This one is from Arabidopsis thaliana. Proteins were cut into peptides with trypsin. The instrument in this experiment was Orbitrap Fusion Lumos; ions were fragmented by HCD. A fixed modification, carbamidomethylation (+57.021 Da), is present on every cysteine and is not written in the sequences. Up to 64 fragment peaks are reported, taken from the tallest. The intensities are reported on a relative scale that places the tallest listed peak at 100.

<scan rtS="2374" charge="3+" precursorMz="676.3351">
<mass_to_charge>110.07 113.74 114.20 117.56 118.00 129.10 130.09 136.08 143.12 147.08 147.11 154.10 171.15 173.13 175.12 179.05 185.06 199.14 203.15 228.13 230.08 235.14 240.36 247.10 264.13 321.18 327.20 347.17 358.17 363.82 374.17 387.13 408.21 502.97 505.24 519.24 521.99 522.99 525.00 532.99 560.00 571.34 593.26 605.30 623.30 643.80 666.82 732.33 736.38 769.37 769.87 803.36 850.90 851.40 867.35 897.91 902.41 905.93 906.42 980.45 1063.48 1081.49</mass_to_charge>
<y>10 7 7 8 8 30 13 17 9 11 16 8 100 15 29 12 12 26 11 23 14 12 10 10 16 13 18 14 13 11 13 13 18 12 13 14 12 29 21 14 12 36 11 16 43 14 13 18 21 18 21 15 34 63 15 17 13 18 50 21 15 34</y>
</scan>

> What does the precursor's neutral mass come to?
(m/z − 1.00728) × 3 = 2025.983 Da.

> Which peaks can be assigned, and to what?
147.11 -> y1 +K; 321.18 -> y3 +SS; 408.21 -> y4 +S; 623.30 -> y6 +SQ; 736.38 -> y7 +L; 851.40 -> y8 +D; 980.45 -> y9 +E; 1081.49 -> y10 +T; 605.30 -> y11²⁺ +K; 769.37 -> y14²⁺ +VND; 850.90 -> y15²⁺ +Y; 199.14 -> b2 +VV; 327.20 -> b3 +Q; 129.10 -> y1-H2O; 130.09 -> y1-NH3; 519.24 -> y5-NH3; 1063.48 -> y10-H2O; 905.93 -> y16-H2O²⁺; 906.42 -> y16-NH3²⁺; 171.15 -> a2; 228.13 -> VQ internal; 230.08 -> ND internal; 505.24 -> QYVN internal; 136.08 -> Imm-Y; 769.87 -> y14²⁺ 13C

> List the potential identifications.
1. VVQYVNDKTEDLSQSSSK [confident, 99%]

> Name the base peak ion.
The identity of the m/z 171.15 peak is a2: the first 2 residues (VV), charge 1+, minus CO.

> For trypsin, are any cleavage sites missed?
The peptide has 1, after K8.

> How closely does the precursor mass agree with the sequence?
The m/z calculates to 676.3358, so the error is -1.0 ppm.